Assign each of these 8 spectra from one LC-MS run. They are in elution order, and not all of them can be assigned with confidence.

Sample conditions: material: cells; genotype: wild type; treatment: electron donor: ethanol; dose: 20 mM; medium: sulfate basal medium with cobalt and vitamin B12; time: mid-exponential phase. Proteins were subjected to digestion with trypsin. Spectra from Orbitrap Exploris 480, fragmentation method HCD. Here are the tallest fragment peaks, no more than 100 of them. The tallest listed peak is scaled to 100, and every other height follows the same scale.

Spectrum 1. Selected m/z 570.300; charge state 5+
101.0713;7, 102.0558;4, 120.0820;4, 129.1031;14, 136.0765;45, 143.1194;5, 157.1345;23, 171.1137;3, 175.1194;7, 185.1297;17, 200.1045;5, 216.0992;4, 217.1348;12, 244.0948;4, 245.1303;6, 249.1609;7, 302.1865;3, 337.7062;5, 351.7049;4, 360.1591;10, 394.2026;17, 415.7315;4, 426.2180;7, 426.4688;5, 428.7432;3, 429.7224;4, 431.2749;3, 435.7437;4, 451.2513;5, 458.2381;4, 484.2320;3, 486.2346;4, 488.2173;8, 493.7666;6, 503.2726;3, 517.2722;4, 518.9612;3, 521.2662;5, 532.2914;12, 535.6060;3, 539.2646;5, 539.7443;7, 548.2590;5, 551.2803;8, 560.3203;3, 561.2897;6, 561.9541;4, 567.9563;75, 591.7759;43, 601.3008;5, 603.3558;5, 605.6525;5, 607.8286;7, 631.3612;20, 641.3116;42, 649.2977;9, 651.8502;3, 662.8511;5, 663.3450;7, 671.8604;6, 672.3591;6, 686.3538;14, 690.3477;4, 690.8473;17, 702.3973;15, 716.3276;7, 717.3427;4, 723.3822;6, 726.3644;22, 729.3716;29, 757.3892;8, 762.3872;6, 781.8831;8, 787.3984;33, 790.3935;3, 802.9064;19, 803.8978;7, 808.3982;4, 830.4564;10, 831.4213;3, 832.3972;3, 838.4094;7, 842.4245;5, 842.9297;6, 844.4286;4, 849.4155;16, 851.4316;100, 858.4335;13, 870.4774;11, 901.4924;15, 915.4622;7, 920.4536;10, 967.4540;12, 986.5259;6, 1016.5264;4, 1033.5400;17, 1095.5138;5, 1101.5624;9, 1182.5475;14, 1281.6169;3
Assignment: AM[+15.9949]VSRLSATIRGMDLAAATGPAM[+15.9949]PLDAK 0.55; else AMVSRLSATIRGM[+15.9949]DLAAATGPAM[+15.9949]PLDAK 0.30
Localization is not certain.
Precursor neutral mass: 2846.464 Da
Peak annotations, assuming the first: y1-H2O+ 129.1031; y8++ 429.7224; y9++ 458.2381; b5+ 561.2897; y18+++ 601.3008; y14-H2O++ 662.8511; y14-NH3++ 663.3450; y14++ 671.8604; y14++ iso1 672.3591; y6+ 690.3477; y15++ 729.3716; y8+ 858.4335; y9+ 915.4622; b20-H2O++ 986.5259; y10+ 1016.5264
Likely co-fragmented peptide: FRDLVAQAVVSQEDYEQKR/4 at m/z 571.05, with y1+ 175.1194; y3+ 431.2749; b4+ 532.2914; y4+ 560.3203; b5+ 631.3612; b6+ 702.3973; y5+ 723.3822; b7+ 830.4564; y6+ 838.4094; b8+ 901.4924; y7+ 967.4540; y8+ 1095.5138; y9+ 1182.5475; y10+ 1281.6169

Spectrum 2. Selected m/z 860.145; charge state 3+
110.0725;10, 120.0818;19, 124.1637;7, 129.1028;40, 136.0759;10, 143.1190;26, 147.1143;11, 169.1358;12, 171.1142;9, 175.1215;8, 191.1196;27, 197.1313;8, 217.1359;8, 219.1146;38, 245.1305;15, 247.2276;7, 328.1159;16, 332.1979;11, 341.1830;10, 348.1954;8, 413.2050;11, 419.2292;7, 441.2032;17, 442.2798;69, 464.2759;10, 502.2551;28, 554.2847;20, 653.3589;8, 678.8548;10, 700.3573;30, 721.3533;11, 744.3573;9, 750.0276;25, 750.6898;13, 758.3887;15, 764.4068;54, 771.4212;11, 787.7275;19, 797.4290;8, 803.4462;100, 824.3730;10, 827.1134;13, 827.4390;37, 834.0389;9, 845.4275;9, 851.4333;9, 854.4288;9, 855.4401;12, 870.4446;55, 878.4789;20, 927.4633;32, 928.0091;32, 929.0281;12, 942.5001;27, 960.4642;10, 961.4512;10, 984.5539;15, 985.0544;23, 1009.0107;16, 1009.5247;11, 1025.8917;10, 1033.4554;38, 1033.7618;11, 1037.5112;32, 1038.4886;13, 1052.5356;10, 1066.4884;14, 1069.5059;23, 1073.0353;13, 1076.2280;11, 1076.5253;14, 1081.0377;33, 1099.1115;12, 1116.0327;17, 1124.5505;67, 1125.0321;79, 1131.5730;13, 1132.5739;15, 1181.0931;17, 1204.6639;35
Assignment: VAPDDILVGKITPKGETQLTPEEK 0.90
Precursor neutral mass: 2577.413 Da
Stretches of unproven order: V1-A2, P3-I6, G9-T12, P13-K14, G15-T20, P21-E23
Peak annotations: y1-H2O+ 129.1028; a2+ 143.1190; y1+ 147.1143; b2+ 171.1142; y4+ 502.2551; y12++ 678.8548; y22+++ 803.4462; y16++ 878.4789; y8-H2O+ 927.4633; y17++ 928.0091; y18++ 984.5539; y18++ iso1 985.0544; y10+ 1131.5730; y10+ iso1 1132.5739; y22++ 1204.6639

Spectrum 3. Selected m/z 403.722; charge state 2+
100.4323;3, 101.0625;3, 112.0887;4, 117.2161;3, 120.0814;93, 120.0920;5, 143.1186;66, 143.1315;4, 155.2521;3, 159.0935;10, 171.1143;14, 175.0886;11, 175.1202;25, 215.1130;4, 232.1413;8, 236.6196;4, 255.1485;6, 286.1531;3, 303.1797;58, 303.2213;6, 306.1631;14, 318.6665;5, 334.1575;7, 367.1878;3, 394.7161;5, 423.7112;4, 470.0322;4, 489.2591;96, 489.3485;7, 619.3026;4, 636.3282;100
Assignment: GLFWAGR 0.99
Precursor neutral mass: 805.429 Da
Stretches of unproven order: G1-L2
Peak annotations: imm(R-NH3) 112.0887; imm(F) 120.0814; a2+ 143.1186; imm(W) 159.0935; b2+ 171.1143; y1+ 175.1202; y2-NH3+ 215.1130; y2+ 232.1413; y4-NH3++ 236.6196; y3-NH3+ 286.1531; y3+ 303.1797; int. FW-CO 306.1631; y5++ 318.6665; int. FW 334.1575; parent-H2O++ 394.7161; y4+ 489.2591; y5-NH3+ 619.3026; y5+ 636.3282

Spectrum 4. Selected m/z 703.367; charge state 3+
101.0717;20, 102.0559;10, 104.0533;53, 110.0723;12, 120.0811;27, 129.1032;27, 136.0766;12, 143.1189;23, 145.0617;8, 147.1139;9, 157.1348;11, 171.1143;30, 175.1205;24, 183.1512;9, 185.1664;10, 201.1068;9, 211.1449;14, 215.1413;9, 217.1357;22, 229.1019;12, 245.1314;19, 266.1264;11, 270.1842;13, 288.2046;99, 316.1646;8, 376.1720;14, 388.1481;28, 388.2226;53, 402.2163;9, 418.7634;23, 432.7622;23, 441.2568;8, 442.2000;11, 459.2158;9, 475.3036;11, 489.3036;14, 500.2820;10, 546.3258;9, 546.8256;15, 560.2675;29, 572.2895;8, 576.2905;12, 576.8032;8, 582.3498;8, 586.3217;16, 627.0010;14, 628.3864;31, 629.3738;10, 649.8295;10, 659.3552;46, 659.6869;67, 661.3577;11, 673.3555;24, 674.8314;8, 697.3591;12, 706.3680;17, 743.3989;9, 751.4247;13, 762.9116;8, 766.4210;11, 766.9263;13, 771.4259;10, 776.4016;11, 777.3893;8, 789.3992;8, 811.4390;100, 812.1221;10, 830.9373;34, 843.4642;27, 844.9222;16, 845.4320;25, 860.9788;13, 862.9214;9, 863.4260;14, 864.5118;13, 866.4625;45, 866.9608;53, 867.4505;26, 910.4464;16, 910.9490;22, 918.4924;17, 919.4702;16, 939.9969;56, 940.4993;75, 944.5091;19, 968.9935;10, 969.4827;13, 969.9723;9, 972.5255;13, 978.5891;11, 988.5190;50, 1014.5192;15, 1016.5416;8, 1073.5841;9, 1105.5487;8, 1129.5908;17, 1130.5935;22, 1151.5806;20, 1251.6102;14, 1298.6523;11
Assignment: SGQDVPLLFHNEAAFHLGR 0.99
Precursor neutral mass: 2107.079 Da
Stretches of unproven order: S1-G2, N11-E12, A13-G18
Peak annotations: imm(Q) 101.0717; imm(E) 102.0559; imm(H) 110.0723; imm(F) 120.0811; b2+ 145.0617; y1+ 175.1205; b4+ 388.1481; y10++ 576.2905; y11++ 649.8295; b7+ 697.3591; y12++ 706.3680; y13++ 762.9116; y7+ 771.4259; y14++ 811.4390; y15++ 860.9788; y16++ 918.4924; b9-NH3+ 940.4993; y9+ 1014.5192; y10+ 1151.5806; y11+ 1298.6523
Likely co-fragmented peptide: AGHKPLFLLGGATGLIGDPSGK/3 at m/z 702.73, with y1+ 147.1139; b3+ 266.1264; y4+ 388.2226; y6+ 560.2675; y7+ 673.3555; y9+ 843.4642; b8+ 864.5118; y10+ 944.5091; y13+ 1129.5908

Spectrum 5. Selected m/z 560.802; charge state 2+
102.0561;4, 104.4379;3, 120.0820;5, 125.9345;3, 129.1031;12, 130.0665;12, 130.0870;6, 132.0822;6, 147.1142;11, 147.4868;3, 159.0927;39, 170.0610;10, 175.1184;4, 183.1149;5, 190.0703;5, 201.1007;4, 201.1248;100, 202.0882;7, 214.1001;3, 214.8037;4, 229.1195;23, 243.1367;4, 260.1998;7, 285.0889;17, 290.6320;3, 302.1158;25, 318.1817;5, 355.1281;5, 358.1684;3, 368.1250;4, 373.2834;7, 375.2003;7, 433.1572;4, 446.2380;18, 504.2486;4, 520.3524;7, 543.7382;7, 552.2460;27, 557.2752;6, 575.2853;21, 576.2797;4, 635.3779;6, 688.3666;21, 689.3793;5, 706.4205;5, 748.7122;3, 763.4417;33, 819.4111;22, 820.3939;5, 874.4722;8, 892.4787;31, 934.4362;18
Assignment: DLEGADFLLK 0.99
Precursor neutral mass: 1119.589 Da
Stretches of unproven order: D1-L2
Peak annotations: imm(E) 102.0561; imm(F) 120.0820; y1-H2O+ 129.1031; y1-NH3+ 130.0870; y1+ 147.1142; a2+ 201.1248; b2+ 229.1195; int. LE 243.1367; y2+ 260.1998; b3+ 358.1684; y3+ 373.2834; y4+ 520.3524; y5+ 635.3779; y6-NH3+ 689.3793; y6+ 706.4205; y7+ 763.4417; y8-H2O+ 874.4722; y8+ 892.4787

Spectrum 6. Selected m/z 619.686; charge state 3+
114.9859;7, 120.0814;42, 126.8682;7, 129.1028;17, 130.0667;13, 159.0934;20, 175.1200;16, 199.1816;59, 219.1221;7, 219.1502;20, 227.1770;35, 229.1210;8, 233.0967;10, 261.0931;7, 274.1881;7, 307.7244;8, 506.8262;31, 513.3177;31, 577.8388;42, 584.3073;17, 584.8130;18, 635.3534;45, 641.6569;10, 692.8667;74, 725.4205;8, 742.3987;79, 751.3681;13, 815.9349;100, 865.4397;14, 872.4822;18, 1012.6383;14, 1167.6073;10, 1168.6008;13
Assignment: ILFVDDEPNVLSALRR 0.99
Precursor neutral mass: 1856.036 Da
Stretches of unproven order: P8-R15
Peak annotations: imm(F) 120.0814; y1+ 175.1200; a2+ 199.1816; b2+ 227.1770; y9++ 513.3177; y10++ 577.8388; y11++ 635.3534; y12++ 692.8667; y13++ 742.3987; y14++ 815.9349; y15++ 872.4822

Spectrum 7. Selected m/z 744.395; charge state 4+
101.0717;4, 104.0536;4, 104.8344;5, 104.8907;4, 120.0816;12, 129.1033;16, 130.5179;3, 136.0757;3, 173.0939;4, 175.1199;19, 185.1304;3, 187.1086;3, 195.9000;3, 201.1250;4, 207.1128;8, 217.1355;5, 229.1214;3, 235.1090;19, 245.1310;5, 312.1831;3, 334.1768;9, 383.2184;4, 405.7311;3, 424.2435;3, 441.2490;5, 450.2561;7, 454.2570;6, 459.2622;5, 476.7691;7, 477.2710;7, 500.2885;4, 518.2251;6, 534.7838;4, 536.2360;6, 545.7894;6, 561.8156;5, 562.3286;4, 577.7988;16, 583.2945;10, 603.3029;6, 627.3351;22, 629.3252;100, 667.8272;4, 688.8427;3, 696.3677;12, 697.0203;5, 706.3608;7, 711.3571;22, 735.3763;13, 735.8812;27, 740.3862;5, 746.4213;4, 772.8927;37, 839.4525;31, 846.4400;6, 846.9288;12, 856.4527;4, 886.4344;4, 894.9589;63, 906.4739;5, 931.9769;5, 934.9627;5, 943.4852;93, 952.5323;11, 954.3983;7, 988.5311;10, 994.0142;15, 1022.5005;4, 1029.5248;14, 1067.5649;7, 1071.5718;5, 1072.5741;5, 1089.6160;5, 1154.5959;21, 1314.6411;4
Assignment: EFKLLNTAATPPFPIEDRIDASEMLR 0.90
Precursor neutral mass: 2973.551 Da
Stretches of unproven order: E1-A8, P14-I15, R18-D20, A21-L25
Peak annotations: imm(M) 104.0536; imm(F) 120.0816; int. TA 173.0939; y1+ 175.1199; int. ID-CO 201.1250; int. PF-CO 217.1355; int. ID 229.1214; int. PF 245.1310; b8-H2O++ 450.2561; b8++ 459.2622; b4-H2O+ 500.2885; y9++ 545.7894; y10++ 603.3029; y16+++ 629.3252; y11++ 667.8272; y6+ 706.3608; y13++ 772.8927; y14++ 846.4400; y15-NH3++ 886.4344; y15++ 894.9589; y16-NH3++ 934.9627; y16++ 943.4852; y17++ 994.0142; y18++ 1029.5248; b10-NH3+ 1072.5741; b10+ 1089.6160

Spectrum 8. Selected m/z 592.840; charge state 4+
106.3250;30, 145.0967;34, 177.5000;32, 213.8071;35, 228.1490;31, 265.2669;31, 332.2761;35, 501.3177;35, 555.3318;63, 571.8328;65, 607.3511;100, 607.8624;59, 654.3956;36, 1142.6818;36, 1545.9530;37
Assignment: GRIDLVTATDLAVEDGLKAALAR 0.60
Precursor neutral mass: 2367.331 Da
Peak annotations: y5+ 501.3177; b5+ 555.3318; y11++ 571.8328; y12++ 607.3511; b6+ 654.3956